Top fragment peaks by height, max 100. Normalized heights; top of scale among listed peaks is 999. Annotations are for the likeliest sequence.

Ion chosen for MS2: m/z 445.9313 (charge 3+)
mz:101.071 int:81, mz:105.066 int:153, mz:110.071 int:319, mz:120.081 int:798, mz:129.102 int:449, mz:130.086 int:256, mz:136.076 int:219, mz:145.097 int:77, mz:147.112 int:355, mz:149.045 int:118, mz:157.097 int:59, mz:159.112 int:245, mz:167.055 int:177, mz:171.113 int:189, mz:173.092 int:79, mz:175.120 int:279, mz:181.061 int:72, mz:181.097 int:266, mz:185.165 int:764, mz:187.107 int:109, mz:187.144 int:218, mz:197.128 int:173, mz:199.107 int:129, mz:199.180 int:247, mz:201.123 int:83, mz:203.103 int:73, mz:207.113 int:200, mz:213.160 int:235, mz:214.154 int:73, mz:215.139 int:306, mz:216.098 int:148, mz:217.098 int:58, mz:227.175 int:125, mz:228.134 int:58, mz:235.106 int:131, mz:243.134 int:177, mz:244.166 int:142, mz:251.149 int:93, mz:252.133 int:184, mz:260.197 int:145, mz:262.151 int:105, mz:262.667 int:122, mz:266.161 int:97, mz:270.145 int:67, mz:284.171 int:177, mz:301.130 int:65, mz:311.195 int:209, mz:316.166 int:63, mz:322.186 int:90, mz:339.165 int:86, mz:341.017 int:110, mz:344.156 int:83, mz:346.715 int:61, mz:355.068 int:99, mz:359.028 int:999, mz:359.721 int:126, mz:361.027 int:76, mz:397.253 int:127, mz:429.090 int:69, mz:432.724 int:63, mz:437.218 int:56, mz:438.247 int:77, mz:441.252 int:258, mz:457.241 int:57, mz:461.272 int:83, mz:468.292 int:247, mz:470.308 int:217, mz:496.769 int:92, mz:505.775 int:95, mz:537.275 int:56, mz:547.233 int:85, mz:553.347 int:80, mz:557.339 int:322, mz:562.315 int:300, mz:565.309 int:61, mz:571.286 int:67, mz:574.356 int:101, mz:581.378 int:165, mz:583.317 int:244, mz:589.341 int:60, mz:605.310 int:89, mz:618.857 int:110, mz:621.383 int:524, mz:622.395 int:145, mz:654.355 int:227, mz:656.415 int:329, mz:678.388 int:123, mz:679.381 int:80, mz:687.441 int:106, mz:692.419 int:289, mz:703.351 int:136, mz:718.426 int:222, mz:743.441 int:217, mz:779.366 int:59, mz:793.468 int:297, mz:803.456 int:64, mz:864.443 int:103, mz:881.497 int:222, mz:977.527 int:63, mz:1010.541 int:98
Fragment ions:
mz,ion
147.112,y1 +K
260.197,y2 +L
397.253,y3 +H
468.292,y4 +A
581.378,y5 +L
359.721,y6^2+ +H
881.497,y7 +Y
441.252,y7^2+
1010.541,y8 +E
505.775,y8^2+
562.315,y9^2+ +L
618.857,y10^2+ +L
213.160,b2 +VL
129.102,y1-H2O
130.086,y1-NH3
496.769,y8-H2O^2+
185.165,a2
322.186,int. HLA
110.071,immonium H
136.076,immonium Y
Suggested sequence: VLLEYHLAHLK (prob. 99%)
Elemental formula: C64H102N16O15 | Theoretical neutral mass: 1334.7711 Da | Explained intensity: 27% | Backbone bonds with an ion: 10 of 10 | Protein match: Agenet-like domain-containing protein (100121281, A0A7M7HC41) | Protein positions: 381-391 | Residues the ladder does not order: none
Probable second peptide in the scan: SQQLNLADALHK (3+), giving b2 216.098, y2 284.171, b3 344.156, b4 457.241, b5 571.286, y5 583.317, y6 654.355

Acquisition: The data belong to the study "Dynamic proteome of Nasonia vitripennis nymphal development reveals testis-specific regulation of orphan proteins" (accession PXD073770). The sample material stems from Nasonia vitripennis. Peptides were generated by digestion with trypsin. Spectra from Q Exactive HF.